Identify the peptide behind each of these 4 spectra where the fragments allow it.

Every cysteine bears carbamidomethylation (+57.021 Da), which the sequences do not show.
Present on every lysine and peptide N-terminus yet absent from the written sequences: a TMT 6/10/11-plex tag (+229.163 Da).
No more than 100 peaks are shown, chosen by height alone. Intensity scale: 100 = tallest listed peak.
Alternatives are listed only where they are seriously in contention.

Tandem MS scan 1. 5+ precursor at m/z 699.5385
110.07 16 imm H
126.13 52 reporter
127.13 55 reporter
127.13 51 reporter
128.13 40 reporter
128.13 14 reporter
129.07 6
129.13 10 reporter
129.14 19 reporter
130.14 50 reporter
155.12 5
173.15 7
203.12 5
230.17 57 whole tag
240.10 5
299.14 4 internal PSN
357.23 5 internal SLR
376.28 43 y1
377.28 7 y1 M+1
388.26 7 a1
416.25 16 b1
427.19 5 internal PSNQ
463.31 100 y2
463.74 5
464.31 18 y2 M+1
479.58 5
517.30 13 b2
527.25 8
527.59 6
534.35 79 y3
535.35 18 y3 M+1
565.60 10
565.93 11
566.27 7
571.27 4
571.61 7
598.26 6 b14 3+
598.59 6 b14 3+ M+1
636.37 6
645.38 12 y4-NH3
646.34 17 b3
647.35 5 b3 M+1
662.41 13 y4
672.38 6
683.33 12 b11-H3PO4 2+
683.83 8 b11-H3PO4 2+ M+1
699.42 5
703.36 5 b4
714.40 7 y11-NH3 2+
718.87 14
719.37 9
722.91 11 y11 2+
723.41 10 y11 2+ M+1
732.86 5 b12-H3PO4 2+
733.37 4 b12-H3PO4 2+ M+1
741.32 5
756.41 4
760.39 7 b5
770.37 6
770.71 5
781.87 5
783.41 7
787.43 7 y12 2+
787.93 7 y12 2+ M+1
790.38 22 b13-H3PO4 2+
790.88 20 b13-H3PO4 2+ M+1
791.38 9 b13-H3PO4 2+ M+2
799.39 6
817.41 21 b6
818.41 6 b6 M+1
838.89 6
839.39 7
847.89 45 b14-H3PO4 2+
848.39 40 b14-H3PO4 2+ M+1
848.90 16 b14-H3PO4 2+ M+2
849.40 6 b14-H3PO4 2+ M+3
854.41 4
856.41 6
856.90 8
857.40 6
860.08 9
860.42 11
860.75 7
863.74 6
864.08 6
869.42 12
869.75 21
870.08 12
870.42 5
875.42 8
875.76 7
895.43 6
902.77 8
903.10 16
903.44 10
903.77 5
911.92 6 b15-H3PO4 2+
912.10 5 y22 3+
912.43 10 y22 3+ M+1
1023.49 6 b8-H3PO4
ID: WTEGGGHS[Phospho]REGVDDQESLRPSNQQASK
Probability: 99%
Runners-up: nothing close
Formula: C136[13C]8H228N43[15N]2O54P | Calculated monoisotopic mass: 3492.6425 Da | Precursor error: +3.9 ppm | Order not shown by the fragments: H7-D14, S17-Q23

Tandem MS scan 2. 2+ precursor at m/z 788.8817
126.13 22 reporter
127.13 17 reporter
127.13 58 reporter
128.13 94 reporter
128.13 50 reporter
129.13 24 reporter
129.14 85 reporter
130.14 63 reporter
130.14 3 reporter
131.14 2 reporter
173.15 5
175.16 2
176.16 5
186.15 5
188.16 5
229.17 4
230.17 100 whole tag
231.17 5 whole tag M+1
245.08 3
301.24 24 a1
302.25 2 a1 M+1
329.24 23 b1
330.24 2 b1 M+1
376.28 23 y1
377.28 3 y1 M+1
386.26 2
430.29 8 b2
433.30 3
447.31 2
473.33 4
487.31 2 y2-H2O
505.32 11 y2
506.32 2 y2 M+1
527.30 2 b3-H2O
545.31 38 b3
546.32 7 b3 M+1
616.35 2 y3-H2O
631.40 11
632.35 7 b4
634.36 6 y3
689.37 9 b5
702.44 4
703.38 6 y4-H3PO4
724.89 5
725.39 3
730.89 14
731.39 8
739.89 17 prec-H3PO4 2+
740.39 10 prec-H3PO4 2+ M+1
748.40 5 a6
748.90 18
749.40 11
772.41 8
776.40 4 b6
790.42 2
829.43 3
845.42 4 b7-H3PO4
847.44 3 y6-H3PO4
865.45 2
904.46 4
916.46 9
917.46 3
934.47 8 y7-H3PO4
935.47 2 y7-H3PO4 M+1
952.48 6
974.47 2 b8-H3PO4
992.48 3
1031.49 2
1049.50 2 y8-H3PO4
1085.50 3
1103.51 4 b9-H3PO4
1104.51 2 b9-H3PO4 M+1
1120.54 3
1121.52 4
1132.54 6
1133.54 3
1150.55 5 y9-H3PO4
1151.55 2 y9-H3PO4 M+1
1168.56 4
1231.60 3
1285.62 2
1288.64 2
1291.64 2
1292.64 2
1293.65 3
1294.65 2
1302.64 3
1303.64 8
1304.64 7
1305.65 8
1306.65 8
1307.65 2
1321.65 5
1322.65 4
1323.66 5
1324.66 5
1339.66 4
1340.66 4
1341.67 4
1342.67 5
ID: VTDSGSS[Phospho]EEK
Probability: 80%
Runners-up: VTDSGS[Phospho]SEEK (prob. 15%)
Localization is not certain.

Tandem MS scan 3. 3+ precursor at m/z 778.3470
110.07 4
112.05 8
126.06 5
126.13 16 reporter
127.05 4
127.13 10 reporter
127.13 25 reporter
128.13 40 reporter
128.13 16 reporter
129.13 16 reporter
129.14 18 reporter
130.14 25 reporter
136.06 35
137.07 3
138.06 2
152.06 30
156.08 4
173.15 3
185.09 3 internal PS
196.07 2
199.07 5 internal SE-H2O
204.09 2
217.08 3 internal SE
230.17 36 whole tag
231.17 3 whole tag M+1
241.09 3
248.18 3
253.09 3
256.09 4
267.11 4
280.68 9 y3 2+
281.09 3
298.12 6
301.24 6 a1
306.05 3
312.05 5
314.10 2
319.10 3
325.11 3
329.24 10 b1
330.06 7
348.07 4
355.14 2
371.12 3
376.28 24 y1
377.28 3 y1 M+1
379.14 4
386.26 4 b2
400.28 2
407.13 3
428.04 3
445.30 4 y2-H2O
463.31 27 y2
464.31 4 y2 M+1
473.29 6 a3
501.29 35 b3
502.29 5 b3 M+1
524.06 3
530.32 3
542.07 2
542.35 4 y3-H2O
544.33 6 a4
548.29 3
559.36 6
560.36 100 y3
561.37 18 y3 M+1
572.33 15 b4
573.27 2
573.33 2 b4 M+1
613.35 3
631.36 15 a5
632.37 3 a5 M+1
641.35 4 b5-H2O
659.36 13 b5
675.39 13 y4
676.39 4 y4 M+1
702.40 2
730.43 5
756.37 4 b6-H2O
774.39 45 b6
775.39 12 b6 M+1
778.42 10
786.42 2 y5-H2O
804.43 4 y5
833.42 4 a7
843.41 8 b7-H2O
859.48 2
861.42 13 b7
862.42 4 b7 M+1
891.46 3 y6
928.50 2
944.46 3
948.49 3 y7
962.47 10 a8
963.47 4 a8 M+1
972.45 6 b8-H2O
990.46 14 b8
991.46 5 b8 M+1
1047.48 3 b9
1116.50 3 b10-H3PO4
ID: VGDASDSEGS[Phospho]GNGSEDPSK
Probability: 98%
Runners-up: nothing close
Formula: C84[13C]8H148N23[15N]2O43P | Calculated monoisotopic mass: 2332.0110 Da | Precursor error: +3.5 ppm | Order not shown by the fragments: S10-N12

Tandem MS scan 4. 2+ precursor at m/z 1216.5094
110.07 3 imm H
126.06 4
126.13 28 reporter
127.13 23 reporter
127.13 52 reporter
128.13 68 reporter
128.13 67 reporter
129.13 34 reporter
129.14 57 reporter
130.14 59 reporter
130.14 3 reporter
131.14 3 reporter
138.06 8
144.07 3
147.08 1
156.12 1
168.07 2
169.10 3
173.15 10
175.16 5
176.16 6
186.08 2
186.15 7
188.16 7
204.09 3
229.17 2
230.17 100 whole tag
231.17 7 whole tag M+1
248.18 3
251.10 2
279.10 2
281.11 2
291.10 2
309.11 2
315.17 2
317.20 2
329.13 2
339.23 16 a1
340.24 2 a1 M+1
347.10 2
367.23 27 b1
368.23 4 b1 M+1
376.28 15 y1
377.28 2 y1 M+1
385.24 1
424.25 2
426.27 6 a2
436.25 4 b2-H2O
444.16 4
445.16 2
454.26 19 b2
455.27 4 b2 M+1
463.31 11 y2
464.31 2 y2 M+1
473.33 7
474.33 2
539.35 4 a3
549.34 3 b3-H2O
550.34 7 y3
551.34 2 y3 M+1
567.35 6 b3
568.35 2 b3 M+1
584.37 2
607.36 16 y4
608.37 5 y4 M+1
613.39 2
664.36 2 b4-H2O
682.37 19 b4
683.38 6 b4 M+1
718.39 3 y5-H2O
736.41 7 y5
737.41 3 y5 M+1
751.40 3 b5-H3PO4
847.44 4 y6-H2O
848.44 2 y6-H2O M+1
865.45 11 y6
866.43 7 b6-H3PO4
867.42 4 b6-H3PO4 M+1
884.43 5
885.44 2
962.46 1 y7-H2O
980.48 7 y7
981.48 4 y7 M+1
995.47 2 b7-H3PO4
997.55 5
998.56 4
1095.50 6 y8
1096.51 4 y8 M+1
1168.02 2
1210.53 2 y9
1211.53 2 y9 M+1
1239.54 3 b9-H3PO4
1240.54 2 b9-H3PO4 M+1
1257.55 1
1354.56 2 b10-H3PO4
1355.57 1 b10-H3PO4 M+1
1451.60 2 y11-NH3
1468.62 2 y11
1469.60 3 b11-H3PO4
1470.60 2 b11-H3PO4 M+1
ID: HSLDS[Phospho]DEEDDDEEGSSK
Probability: 99%
Runners-up: nothing close
Formula: C88[13C]8H149N22[15N]2O47P | Calculated monoisotopic mass: 2430.9954 Da | Precursor error: +3.7 ppm | Order not shown by the fragments: S5-D6

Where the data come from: The sample was obtained from Mus musculus. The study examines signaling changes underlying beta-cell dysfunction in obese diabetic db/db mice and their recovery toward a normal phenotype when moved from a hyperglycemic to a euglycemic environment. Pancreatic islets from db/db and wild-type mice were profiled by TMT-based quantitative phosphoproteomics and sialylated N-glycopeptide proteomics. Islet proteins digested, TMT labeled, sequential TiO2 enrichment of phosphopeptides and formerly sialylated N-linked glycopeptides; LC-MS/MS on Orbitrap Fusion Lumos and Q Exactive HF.